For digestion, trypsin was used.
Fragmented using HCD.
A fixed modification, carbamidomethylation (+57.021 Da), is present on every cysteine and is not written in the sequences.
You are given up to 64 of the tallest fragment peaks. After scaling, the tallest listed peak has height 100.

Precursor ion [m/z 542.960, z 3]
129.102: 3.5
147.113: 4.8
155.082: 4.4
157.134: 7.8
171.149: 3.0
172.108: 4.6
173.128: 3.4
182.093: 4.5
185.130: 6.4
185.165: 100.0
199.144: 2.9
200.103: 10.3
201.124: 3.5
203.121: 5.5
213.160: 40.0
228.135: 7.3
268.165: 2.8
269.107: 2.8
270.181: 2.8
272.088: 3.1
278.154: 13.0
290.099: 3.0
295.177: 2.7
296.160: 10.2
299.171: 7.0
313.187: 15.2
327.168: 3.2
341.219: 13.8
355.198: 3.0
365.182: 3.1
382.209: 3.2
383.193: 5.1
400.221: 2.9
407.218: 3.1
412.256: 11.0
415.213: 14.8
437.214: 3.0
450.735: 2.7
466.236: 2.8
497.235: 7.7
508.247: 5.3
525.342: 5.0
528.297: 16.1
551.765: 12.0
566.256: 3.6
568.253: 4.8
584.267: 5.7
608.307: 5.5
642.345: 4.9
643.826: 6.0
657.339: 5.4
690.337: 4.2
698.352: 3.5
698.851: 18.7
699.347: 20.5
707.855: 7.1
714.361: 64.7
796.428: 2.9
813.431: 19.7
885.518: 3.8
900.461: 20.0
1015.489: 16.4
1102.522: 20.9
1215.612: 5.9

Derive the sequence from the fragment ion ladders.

Neutral mass 1625.858 Da (precursor m/z 542.960, 3+).

Start at 19.018 (water plus a proton) and follow the y series from the C-terminus:
y1 147.113: +128.095 = K
y2 278.154: +131.041 = M
y3 415.213: +137.059 = H
y4 528.297: +113.084 = L/I
y5 657.339: +129.042 = E
y6 714.361: +57.022 = G
y7 813.431: +99.070 = V
y8 900.461: +87.030 = S
y9 1015.489: +115.028 = perhaps D
y10 1102.522: +87.033 = S
y11 1215.612: +113.090 = L/I
Interval from the last y ion to the full peptide (MH+): 411.25 = an unread stretch

For the b series, read from the N-terminus and start from a proton (1.007):
b2 213.160: +212.153 = a gap that fits L/I + V (order open)
b3 341.219: +128.059 = Q
b4 412.256: +71.037 = A
b5 525.342: +113.086 = L/I

From these steps alone: {212.153}QALS{115.028}SVGELHMK. Each L may be isoleucine.

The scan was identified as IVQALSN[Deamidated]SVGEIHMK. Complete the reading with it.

212.153 = IV (calculated 212.152)
115.028 = N[Deamidated] (calculated 115.027)
Calculated mass 1625.845 Da; observed 1625.858 Da.

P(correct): 90%
Fragment annotation: 147.11 y1+ | 278.15 y2+ | 415.21 y3+ | 528.30 y4+ | 657.34 y5+ | 714.36 y6+ | 813.43 y7+ | 407.22 y7++ | 900.46 y8+ | 450.74 y8++ | 1015.49 y9+ | 508.25 y9++ | 1102.52 y10+ | 551.77 y10++ | 1215.61 y11+ | 608.31 y11++ | 643.83 y12++ | 707.86 y13++ | 213.16 b2+ | 341.22 b3+ | 412.26 b4+ | 525.34 b5+ | 129.10 y1-H2O+ | 698.85 y13-H2O++ | 699.35 y13-NH3++ | 796.43 b8-H2O+ | 185.17 a2+ | 157.13 int AL-CO | 172.11 int QA-CO | 173.13 int LS-CO | 185.13 int AL | 200.10 int QA | 201.12 int LS | 228.14 int VQ | 269.11 int HM | 272.09 int SN[Deamidated]S-H2O | 290.10 int SN[Deamidated]S | 299.17 int VQA | 313.19 int QAL | 400.22 int QALS | 437.21 int GEIH